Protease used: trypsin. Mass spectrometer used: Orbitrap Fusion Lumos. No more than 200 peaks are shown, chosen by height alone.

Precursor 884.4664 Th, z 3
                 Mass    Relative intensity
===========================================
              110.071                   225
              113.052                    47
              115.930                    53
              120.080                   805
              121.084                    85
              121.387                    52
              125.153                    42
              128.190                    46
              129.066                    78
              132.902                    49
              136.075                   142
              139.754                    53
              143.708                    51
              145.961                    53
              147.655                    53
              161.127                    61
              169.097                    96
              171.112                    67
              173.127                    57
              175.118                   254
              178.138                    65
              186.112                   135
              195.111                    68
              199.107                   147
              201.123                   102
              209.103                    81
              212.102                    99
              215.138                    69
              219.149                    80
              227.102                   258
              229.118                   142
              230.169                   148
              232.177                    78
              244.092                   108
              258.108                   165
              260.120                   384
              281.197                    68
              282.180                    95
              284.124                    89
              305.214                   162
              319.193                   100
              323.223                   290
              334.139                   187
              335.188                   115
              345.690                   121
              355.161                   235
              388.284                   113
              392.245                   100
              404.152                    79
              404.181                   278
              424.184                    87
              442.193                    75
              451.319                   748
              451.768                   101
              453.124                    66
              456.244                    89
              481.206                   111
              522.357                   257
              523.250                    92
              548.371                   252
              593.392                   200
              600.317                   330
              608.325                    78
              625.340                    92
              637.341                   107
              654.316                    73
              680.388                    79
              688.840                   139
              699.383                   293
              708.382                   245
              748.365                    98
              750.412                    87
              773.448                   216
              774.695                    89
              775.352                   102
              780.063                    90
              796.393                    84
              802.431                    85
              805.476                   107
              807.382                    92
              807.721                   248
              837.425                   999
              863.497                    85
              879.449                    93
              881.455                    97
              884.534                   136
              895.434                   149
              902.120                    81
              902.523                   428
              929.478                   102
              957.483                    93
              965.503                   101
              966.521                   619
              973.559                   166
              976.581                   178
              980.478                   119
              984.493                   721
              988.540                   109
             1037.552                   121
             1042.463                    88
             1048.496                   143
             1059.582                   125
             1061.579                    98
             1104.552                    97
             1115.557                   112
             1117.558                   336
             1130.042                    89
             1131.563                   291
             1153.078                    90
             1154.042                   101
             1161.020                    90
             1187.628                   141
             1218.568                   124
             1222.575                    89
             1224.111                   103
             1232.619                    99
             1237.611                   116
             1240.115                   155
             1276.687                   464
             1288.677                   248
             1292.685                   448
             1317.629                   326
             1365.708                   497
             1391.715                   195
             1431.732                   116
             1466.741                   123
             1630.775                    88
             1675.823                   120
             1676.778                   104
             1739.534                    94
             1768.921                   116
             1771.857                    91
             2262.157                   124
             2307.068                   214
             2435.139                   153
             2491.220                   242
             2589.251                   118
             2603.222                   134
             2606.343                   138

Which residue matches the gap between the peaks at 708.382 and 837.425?
The spacing comes out at 129.043. That corresponds to glutamate (E), residue mass 129.043.

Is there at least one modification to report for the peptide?
Yes. What should be reported: a TMTpro tag on the N-terminus, oxidation on M16 and a TMTpro tag on K20.

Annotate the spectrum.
{"120.080": "imm F", "121.084": "imm F M+1", "282.180": "internal-LAP", "305.214": "intact tag", "334.139": "internal-FAD", "392.245": "b1", "424.184": "internal-EFF", "451.319": "y1", "481.206": "internal-FFAD", "522.357": "y2", "593.392": "y3", "637.341": "b4", "680.388": "a5", "708.382": "b5", "805.476": "y5-64", "837.425": "b6", "902.523": "y6-64", "966.521": "y6", "973.559": "y7-64", "984.493": "b7", "1037.552": "y7", "1131.563": "b8", "1317.629": "b10"}

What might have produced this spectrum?
[TMTpro]-SSASAEFFADIALAPM[Oxidation]EAAK[TMTpro]
Estimated confidence: good
Other contenders: [TMTpro]-SSASAEFFADIALAP[Oxidation]MEAAK[TMTpro] (speculative)
Too few site-determining ions to place the modification firmly.

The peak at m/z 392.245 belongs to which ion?
m/z 392.245 represents b1, namely the first residue (S), charge 1+.